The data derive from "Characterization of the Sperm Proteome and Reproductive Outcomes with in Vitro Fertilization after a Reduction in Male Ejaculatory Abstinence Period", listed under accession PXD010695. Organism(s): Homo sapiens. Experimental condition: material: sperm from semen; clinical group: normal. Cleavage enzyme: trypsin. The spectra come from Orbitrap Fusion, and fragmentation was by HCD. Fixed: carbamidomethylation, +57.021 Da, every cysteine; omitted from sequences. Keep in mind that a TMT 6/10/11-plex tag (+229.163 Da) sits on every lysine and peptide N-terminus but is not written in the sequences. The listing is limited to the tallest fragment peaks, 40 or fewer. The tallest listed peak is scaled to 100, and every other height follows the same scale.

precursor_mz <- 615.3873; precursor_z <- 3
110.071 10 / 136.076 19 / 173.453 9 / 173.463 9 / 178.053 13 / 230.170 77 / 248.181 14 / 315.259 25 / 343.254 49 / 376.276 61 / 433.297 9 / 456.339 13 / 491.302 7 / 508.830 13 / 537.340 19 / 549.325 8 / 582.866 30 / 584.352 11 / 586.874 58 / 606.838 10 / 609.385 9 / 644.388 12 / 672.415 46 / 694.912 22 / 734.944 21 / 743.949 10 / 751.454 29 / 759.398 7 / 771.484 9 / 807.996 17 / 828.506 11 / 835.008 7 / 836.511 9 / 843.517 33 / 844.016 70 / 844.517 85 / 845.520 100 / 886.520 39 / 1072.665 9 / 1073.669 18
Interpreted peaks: 376.276 (y1); 491.302 (y2); 508.830 (y5++); 1073.669 (y6); 537.340 (y6++); 586.874 (y7++); 644.388 (y8++); 694.912 (y9++); 751.454 (y10++); 343.254 (b1); 456.339 (b2); 672.415 (b4); 771.484 (b5); 828.506 (b6); 734.944 (b10++); 315.259 (a1); 609.385 (p-H2O+++); 230.170 (whole tag)
Rank 1: LLTDVGPAKDK
Reliability: very high
Other candidates: none
PTMs: only the fixed ones
Chemical formula: C75[13C]12H149N16[15N]3O23
Calculated monoisotopic mass: 1843.1387 Da
Error: +0.7 ppm
Explained intensity: 49%
Backbone bonds with an ion: 8 of 10
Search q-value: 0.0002
Neutral mass: 1843.140 Da
Residues whose order the peaks leave open: P7-K9